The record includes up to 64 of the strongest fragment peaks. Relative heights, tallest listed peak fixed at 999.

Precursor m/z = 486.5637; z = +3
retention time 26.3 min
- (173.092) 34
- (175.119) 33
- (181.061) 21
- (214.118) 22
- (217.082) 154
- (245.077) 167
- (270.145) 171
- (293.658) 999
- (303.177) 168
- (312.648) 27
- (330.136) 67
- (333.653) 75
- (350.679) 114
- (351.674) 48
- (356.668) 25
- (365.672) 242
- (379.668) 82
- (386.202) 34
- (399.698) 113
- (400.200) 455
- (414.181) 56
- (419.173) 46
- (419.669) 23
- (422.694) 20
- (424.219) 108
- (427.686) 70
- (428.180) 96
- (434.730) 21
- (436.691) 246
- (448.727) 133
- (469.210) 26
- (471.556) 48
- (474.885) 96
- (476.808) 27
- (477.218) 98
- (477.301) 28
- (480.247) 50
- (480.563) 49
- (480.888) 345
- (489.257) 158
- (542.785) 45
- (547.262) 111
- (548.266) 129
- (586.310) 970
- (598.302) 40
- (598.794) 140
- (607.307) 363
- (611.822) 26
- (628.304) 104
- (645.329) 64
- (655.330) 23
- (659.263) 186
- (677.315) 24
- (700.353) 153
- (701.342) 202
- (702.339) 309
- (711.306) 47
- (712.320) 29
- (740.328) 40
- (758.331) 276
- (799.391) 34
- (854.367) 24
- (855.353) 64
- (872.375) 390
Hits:
#1 DEEREVNPWQR [very high]
Mods: none
Share of listed intensity explained: 64%
Cleavages seen: 8 of 10
Neutral mass: 1456.669 Da
Order not shown by the fragments: D1-E2, R4-E5
What each peak is:
* 175.119 = y(1)
* 303.177 = y(2)
* 489.257 = y(3)
* 586.310 = y(4)
* 293.658 = y(4) 2+
* 700.353 = y(5)
* 350.679 = y(5) 2+
* 542.785 = y(8) 2+
* 607.307 = y(9) 2+
* 245.077 = b(2)
* 659.263 = b(5)
* 330.136 = b(5) 2+
* 758.331 = b(6)
* 379.668 = b(6) 2+
* 872.375 = b(7)
* 436.691 = b(7) 2+
* 598.302 = y(9)-H2O 2+
* 598.794 = y(9)-NH3 2+
* 740.328 = b(6)-H2O
* 854.367 = b(7)-H2O
* 855.353 = b(7)-NH3
* 427.686 = b(7)-H2O 2+
* 428.180 = b(7)-NH3 2+
* 217.082 = a(2)
* 480.563 = precursor-H2O 3+
* 480.888 = precursor-NH3 3+
* 214.118 = internal VN

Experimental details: Conditions of this sample: run type: standard. Peptides were fragmented with HCD. These are synthetic peptides, not a digest.